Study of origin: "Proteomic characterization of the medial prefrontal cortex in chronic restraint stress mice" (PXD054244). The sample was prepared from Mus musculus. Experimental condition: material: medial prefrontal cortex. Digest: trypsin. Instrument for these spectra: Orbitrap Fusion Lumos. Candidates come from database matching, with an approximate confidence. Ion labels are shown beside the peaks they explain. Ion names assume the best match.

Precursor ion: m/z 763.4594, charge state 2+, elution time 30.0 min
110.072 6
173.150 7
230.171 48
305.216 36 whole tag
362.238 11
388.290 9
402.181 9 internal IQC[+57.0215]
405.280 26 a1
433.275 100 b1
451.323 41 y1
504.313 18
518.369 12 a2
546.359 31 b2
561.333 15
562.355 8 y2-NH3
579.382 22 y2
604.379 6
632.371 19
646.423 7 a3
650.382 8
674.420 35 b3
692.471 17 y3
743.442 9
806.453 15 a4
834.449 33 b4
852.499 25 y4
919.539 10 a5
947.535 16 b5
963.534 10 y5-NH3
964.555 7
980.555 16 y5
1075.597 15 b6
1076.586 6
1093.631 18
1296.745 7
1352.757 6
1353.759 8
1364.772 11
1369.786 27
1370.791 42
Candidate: [+304.2071]-QIQC[+57.0215]LQK[+304.2071] (near certain)
Calculated mass: 1524.8943 Da | Intensity explained: 63% | Cleavages seen: 6 of 6 | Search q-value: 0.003 | Protein's organism: Mus musculus | Neutral mass: 1524.904 Da | Order not fixed by the main ion series: none